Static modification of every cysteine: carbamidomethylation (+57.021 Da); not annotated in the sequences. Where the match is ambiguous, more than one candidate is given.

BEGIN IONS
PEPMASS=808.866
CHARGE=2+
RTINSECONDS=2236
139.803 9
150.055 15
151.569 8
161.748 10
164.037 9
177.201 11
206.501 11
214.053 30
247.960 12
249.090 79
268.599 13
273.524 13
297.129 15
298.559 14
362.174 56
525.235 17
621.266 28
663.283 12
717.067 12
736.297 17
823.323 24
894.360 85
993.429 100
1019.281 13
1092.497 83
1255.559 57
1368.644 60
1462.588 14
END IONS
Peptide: TM[Oxidation]LYVVASDEMEGR (99%)
Explained intensity: 73% | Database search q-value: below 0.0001 | Order not fixed by the main ion series: T1-M2, E10-R14
Interpreted peaks:
  249.09 b(2)
  362.17 b(3)
  525.24 b(4)
  621.27 y(5)
  736.30 y(6)
  823.32 y(7)
  894.36 y(8)
  993.43 y(9)
  1092.50 y(10)
  1255.56 y(11)
  1368.64 y(12)

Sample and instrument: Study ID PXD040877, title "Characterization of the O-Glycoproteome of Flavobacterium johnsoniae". The sample under study is from Flavobacterium johnsoniae UW101. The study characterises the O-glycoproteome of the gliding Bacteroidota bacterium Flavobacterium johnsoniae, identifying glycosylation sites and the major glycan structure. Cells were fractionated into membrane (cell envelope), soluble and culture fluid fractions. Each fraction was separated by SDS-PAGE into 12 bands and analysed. Sample details: strain: UW101; extract: SDS-PAGE gel bands, trypsin digest. enzyme=trypsin. The data come from Orbitrap Fusion Lumos.